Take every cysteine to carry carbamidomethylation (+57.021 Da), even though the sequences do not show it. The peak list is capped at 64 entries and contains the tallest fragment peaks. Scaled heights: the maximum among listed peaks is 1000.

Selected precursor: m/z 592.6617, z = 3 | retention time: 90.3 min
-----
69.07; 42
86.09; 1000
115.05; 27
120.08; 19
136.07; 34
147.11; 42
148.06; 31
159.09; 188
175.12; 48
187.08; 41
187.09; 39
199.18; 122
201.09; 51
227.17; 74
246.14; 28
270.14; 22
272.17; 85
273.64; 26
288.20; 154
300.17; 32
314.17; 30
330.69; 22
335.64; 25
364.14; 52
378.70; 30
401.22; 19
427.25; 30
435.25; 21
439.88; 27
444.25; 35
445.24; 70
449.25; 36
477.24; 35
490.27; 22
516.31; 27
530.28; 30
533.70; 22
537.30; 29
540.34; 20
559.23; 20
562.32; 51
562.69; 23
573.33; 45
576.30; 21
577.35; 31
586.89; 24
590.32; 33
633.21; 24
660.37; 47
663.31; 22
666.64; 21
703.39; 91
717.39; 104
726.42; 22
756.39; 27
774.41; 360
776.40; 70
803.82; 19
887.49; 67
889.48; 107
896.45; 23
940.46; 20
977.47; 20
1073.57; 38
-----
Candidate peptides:
1) IIAEYIWIGGSGLDLR (0.99)
Elemental formula: C83H130N20O23 | Theoretical neutral mass: 1774.9618 Da | Error: +0.8 ppm | Matched intensity: 69% | Cleavages seen: 11 of 15 | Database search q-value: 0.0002 | Protein: Glutamine synthetase (L484_001109, W9SNP7) | Position in protein: 19-34 | Observed mass: 1774.963 Da
Annotated peaks: immonium L/I at 86.09, y8 at 774.41, immonium W at 159.09, y2 at 288.20, a2 at 199.18, b7 at 889.48, y7 at 717.39, b6 at 703.39, y9 at 887.49, internal AE at 201.09, a5 at 562.32, y1 at 175.12, y6 at 660.37, y5 at 573.33, y10 at 1073.57, y9++ at 444.25, b5 at 590.32, internal IW at 300.17, y8-H2O++ at 378.70, b4 at 427.25, y10++ at 537.30, y8-H2O at 756.39, y4 at 516.31, y6++ at 330.69, y9-H2O++ at 435.25

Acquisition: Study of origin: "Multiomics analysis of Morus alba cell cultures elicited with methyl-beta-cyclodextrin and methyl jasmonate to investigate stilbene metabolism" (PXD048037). The sample derives from Morus alba. Sample details: material: suspension culture cells; extract: total protein, phenol extraction, tryptic digest. Proteins were digested with trypsin. Acquisition details: instrument 6550 iFunnel Q-TOF LC/MS, fragmentation CID.